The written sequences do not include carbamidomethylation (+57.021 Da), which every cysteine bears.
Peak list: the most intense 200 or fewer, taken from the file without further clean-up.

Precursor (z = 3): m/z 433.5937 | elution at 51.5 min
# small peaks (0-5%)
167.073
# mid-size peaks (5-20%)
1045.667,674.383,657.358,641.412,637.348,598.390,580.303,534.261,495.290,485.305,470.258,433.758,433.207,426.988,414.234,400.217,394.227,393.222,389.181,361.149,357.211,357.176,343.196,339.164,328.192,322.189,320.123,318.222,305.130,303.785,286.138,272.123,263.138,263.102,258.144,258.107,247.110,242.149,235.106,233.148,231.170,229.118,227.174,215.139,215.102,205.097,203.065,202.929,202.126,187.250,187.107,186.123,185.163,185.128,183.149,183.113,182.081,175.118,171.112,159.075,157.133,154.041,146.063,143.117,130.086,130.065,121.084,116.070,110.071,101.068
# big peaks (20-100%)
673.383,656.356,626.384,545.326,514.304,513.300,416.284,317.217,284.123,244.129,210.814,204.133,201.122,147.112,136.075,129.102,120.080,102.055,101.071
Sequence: KDVGLLQEVLGK, probability 99%
PTMs: none
Chemical formula: C58H103N15O18
Calculated monoisotopic mass: 1297.7606 Da
Precursor error: -1.0 ppm
Explained intensity: 51%
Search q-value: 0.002
Order taken from the database: K1-D2
Assigned peaks: 101.071 [immonium Q]; 102.055 [immonium E]; 129.102 [y1-H2O]; 130.086 [y1-NH3]; 147.112 [y1]; 186.123 [y2-H2O]; 187.107 [y2-NH3]; 204.133 [y2]; 244.129 [b2]; 272.123 [int(DVG)]; 317.217 [y3]; 318.222 [y3 iso1]; 328.192 [y6-H2O^2]; 339.164 [int(QEV-H2O)]; 343.196 [b3]; 357.176 [int(QEV)]; 400.217 [b4]; 416.284 [y4]; 470.258 [int(LQEV)]; 485.305 [a5]; 495.290 [b5-H2O]; 513.300 [b5]; 514.304 [b5 iso1]; 545.326 [y5]; 598.390 [a6]; 626.384 [b6]; 656.356 [y6-NH3]; 657.358 [y6-NH3 iso1]; 673.383 [y6]; 674.383 [y6 iso1]

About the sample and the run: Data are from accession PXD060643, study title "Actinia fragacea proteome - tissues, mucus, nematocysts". Species sampled: Actinia fragacea. The enzyme used for digestion was trypsin. Note that the data were acquired on Q Exactive HF with HCD fragmentation.